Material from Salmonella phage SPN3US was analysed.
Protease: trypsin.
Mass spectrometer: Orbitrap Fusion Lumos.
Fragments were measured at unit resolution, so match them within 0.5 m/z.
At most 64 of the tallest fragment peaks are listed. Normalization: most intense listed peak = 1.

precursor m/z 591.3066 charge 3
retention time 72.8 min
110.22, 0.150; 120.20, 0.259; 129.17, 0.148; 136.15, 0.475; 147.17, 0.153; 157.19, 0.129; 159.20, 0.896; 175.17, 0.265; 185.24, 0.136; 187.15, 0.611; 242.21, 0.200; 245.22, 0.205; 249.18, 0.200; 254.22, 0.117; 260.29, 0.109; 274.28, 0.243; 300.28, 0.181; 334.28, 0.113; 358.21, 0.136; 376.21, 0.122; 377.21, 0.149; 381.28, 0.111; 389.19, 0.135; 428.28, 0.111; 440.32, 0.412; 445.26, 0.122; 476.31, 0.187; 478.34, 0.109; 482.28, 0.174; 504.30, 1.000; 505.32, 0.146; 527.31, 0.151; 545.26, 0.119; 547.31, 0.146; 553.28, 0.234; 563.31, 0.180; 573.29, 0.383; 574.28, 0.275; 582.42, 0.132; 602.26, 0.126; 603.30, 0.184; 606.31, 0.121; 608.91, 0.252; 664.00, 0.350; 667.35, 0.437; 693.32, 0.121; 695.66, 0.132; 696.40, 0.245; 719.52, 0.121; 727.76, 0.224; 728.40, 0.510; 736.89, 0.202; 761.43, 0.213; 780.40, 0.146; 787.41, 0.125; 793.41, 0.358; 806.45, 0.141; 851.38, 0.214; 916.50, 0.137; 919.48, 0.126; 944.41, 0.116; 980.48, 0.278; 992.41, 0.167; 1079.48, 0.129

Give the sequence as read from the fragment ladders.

The precursor at m/z 591.3066 with charge 3+ has a neutral mass of 1770.898 Da.

y fragments, read from the C-terminus, starting with one water and one proton (19.018):
y1 147.17: +128.15 = K/Q
y2 260.29: +113.12 = L/I
y4 504.30: +244.01 = maybe D + E, or F + P, or L/I + M, or M(+15.99) + P; order not shown
y5 667.35: +163.05 = Y
y6 780.40: +113.05 = L/I
y7 851.38: +70.98 = A
y8 980.48: +129.10 = E
y9 1079.48: +99.00 = V
From the final y ion to the whole peptide (MH+): 692.43 = an open gap

From a start of one proton (1.007), the b ions read from the N-terminal end:
b? 187.15: +186.14 = maybe W, or A + D, or E + G, or S + V; order not shown
b? 300.28: +113.13 = L/I
b? 428.28: +128.00 = K/Q
b? 693.32: +265.04 = maybe H + K/Q; order not shown
b? 992.41: +299.09 = maybe L/I + W; order not shown

Result: (186.14 Da)L(K/Q)(265.04 Da)VEALY(244.01 Da)L(K/Q), incomplete where a mass is shown. Read L as L or I.

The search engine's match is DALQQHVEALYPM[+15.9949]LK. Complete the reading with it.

186.14: DA, 186.064 by calculation
265.04: QH, 265.117 by calculation
244.01: PM[+15.9949], 244.088 by calculation
The whole peptide comes to 1770.897 Da, against 1770.898 measured.

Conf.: almost certain, 99%
Labelled peaks:
147.17 → y1
260.29 → y2
504.30 → y4
667.35 → y5
334.28 → y5^2+
780.40 → y6
851.38 → y7
980.48 → y8
1079.48 → y9
608.91 → y10^2+
736.89 → y12^2+
793.41 → y13^2+
187.15 → b2
300.28 → b3
428.28 → b4
693.32 → b6
992.41 → b9
242.21 → y2-H2O
389.19 → y3-H2O
664.00 → y11-H2O^2+
159.20 → a2
553.28 → b10^2+ or y14^3+
110.22 → Imm-H
136.15 → Imm-Y
505.32 → y4 isotope